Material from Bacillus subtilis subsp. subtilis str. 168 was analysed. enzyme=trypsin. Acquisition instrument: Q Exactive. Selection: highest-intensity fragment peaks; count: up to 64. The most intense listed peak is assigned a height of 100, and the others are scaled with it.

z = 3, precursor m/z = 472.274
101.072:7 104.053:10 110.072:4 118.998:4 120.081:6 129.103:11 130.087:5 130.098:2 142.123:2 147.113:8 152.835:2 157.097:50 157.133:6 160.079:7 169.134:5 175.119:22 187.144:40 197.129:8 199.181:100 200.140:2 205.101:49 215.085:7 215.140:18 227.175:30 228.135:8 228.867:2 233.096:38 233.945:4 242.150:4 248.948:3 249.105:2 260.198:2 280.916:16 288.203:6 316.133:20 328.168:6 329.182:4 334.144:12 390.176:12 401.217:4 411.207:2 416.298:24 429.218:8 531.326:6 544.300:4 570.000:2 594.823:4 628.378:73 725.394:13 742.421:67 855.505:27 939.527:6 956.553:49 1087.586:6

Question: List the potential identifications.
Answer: {"ILTMTINPDKIR": "99%"}

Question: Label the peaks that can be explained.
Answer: 199.18 a2+ | 628.38 y5+ | 742.42 y6+ | 956.55 y8+ | 205.10 TM-CO internal | 187.14 LT-CO internal | 233.10 TM internal | 227.18 b2+ | 855.51 y7+ | 416.30 y3+ | 175.12 y1+ | 316.13 TMT-H2O internal | 215.14 LT internal | 725.39 y6-NH3+ | 334.14 TMT internal | 104.05 imm(M) | 197.13 LT-H2O internal | 228.14 IN internal | 215.09 TM-H2O internal | 939.53 y8-NH3+ | 1087.59 y9+ | 531.33 y4+ | 288.20 y2+ | 329.18 TIN internal | 544.30 y9++ | 594.82 y10++ | 200.14 y3-NH3++

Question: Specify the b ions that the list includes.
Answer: b2.

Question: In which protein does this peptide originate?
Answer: Polyribonucleotide nucleotidyltransferase (pnp, P50849), residues 556 to 567.

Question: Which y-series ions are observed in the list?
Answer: y1, y2, y3, y4, y5, y6, y7, y8, y9 and y10.